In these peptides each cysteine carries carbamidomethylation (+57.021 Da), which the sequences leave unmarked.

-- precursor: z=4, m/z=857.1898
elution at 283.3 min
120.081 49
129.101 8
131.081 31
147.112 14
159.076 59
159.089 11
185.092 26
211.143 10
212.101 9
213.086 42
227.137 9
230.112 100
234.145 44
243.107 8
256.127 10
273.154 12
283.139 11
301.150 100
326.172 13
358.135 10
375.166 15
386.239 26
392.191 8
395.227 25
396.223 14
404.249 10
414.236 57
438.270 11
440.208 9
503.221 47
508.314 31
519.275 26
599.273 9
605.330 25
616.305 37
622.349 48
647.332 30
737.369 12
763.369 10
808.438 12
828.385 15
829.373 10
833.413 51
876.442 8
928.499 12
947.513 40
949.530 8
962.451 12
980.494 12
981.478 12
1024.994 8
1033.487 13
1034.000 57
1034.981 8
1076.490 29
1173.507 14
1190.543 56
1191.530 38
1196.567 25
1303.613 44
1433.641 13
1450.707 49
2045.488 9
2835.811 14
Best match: SAAALPSPILNPDIPYNQLFINNEWQDAVSK, 0.99
Calculated mass: 3424.7303 Da
Precursor mass error: -0.1 ppm
Intensity explained: 76%
Bond coverage: 16 of 30
Protein: Aldehyde dehydrogenase X, mitochondrial (ALDH1B1, P30837)
Observed mass: 3424.730 Da
Order not shown by the fragments: S1-A2, P6-I14, P15-L19, A28-V29
What each peak is:
120.081  imm F
129.101  y1-H2O
131.081  a2
147.112  y1
159.076  b2
159.089  imm W
185.092  int(PS)
211.143  int(LP)
212.101  b3-H2O
213.086  int(PD)
230.112  b3
234.145  y2
243.107  int(NQ)
273.154  a4
283.139  b4-H2O
301.150  b4
326.172  int(PDI)
358.135  int(NNE)
375.166  int(PYN)
386.239  y4-H2O
395.227  int(LPSP)
396.223  b5-H2O
404.249  y4
414.236  b5
438.270  int(PILN)
503.221  int(PYNQ)
508.314  int(PSPIL)
519.275  y5
616.305  int(PYNQL)
622.349  int(PSPILN)
647.332  y6
763.369  int(PYNQLF)
833.413  y7
962.451  y8
1024.994  y17-NH3++
1033.487  y17++
1076.490  y9
1173.507  y10-NH3
1190.543  y10
1303.613  y11
1450.707  y12

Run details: Species sampled: Homo sapiens. Sample details: fraction: 05. Note that fragmentation was by HCD.